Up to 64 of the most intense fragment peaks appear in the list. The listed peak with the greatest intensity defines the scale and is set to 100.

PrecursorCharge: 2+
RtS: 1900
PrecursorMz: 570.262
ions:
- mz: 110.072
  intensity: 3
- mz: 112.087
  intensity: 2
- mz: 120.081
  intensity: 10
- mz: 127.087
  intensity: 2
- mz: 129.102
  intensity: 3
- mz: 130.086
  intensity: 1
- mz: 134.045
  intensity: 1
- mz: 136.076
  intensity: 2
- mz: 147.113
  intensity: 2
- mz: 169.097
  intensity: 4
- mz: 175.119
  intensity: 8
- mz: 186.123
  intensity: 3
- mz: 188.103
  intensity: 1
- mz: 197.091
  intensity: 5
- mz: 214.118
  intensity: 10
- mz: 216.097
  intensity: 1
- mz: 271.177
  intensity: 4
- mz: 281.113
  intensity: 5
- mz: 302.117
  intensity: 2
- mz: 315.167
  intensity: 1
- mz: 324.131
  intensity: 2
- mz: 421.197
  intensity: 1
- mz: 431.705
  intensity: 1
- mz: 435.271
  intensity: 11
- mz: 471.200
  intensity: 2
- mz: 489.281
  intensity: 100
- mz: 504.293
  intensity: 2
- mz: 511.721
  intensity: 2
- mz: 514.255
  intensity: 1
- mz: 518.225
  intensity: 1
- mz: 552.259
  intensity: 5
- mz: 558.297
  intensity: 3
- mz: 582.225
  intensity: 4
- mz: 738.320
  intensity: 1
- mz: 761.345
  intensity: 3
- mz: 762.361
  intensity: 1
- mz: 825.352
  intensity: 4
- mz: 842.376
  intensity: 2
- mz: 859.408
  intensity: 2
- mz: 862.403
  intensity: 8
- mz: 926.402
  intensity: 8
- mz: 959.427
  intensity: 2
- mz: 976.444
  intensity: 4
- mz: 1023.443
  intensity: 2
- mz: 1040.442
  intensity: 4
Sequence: VNTSRPGM[Oxidation]FD (medium) / VNTSRP[Oxidation]GMFD (very low)
The peaks do not settle the modification site.
Ion assignments for the first candidate: imm(R-NH3) (112.087); imm(F) (120.081); y1 (134.045); a2 (186.123); b2-NH3 (197.091); b2 (214.118); y2 (281.113); PGM[Oxidation] internal (302.117); b3 (315.167); b8-H2O++ (421.197); y9-H2O++ (511.721); y5-CH4SO (518.225); b5 (558.297); y5 (582.225); y6 (738.320); y7 (825.352); b8-NH3 (842.376); b8 (859.408); y8-CH4SO (862.403); y8 (926.402); y9-CH4SO (976.444); y9 (1040.442)

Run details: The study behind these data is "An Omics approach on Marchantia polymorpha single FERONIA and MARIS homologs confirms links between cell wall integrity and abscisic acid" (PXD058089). Sample species: Marchantia polymorpha. The peptides come from proteins digested with trypsin. Recorded with HCD fragmentation (instrument: Q Exactive Plus).